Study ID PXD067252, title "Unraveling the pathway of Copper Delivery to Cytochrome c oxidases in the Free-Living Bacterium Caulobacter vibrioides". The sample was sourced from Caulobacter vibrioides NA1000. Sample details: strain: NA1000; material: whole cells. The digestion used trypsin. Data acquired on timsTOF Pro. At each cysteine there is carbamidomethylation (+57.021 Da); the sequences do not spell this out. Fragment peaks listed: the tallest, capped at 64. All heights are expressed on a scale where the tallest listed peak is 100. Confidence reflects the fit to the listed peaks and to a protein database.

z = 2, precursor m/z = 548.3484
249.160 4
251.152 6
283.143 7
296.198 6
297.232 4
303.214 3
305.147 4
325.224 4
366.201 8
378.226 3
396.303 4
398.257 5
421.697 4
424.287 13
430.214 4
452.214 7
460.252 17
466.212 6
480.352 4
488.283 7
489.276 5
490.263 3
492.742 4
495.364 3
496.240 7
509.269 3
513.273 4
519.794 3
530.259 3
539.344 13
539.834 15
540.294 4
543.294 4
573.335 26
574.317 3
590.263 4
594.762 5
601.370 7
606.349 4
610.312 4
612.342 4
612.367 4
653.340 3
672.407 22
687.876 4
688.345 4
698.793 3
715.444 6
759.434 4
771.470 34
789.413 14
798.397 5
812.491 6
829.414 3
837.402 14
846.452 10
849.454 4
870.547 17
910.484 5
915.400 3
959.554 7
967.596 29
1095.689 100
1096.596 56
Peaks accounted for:
460.252 y4
573.335 y5
672.407 y6
771.470 y7
870.547 y8
967.596 y9
325.224 b3
424.287 b4
297.232 a3
539.344 prec-H2O++
539.834 prec-NH3++
1095.689 prec
296.198 internal PVV
First choice: KPVVVIGIDR, 0.99
Elemental formula: C50H90N14O13 | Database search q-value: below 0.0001 | From protein: Single-stranded-DNA-specific exonuclease RecJ (recJ, A0A0H3C6L4) | Protein positions: 405-414 | Organism: Caulobacter vibrioides | Residues the ladder does not order: G7-R10